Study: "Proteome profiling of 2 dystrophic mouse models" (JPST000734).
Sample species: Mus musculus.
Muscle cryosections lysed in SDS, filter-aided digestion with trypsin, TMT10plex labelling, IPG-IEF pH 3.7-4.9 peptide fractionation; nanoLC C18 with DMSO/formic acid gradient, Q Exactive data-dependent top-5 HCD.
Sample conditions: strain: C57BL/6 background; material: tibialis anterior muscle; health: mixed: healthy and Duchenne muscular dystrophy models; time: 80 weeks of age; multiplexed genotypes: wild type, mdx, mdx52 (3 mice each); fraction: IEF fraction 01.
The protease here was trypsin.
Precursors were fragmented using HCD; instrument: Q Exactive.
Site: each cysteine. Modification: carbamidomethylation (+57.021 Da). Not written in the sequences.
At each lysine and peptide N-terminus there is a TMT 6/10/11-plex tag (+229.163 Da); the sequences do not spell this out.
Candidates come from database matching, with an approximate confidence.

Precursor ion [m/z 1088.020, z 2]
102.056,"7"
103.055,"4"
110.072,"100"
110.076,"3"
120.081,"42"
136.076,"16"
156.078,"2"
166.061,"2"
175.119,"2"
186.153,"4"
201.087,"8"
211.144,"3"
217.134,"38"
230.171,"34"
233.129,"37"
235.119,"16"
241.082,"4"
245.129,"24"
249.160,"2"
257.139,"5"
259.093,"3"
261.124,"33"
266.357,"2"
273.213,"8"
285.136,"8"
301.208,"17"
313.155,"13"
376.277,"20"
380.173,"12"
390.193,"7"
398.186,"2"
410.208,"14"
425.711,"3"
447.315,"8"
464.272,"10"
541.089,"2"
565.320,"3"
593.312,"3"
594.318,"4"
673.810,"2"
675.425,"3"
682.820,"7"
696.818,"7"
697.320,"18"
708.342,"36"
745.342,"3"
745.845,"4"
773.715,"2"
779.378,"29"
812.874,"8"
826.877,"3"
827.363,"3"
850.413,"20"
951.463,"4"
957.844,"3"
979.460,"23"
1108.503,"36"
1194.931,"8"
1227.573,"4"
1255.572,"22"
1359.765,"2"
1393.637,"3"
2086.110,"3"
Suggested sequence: AYEDAAEEFHPYIPFF, 99%
Molecular formula: C103[13C]4H140N19[15N]O29
Intensity explained: 82%
Backbone bonds with an ion: 14 of 15
Taxon: Mus musculus
Residues the ladder does not order: none
Ions assigned:
| m/z | ion |
|---|---|
| 313.155 | y2 |
| 410.208 | y3 |
| 301.208 | b1 |
| 464.272 | b2 |
| 593.312 | b3 |
| 708.342 | b4 |
| 779.378 | b5 |
| 850.413 | b6 |
| 979.460 | b7 |
| 1108.503 | b8 |
| 1255.572 | b9 |
| 696.818 | b10^2 |
| 745.342 | b11^2 |
| 826.877 | b12^2 |
| 273.213 | a1 |
| 565.320 | a3 |
| 951.463 | a7 |
| 1227.573 | a9 |
| 201.087 | internal-AE |
| 211.144 | internal-IP |
| 217.134 | internal-PF-CO |
| 233.129 | internal-PY-CO |
| 235.119 | internal-HP |
| 241.082 | internal-EE-H2O |
| 245.129 | internal-PF |
| 257.139 | internal-FH-CO |
| 259.093 | internal-EE |
| 261.124 | internal-PY |
| 285.136 | internal-FH |
| 398.186 | internal-HPY |
| 102.056 | immonium E |
| 110.072 | immonium H |
| 120.081 | immonium F |
| 136.076 | immonium Y |
| 230.171 | intact tag |
| 745.845 | b11^2+i |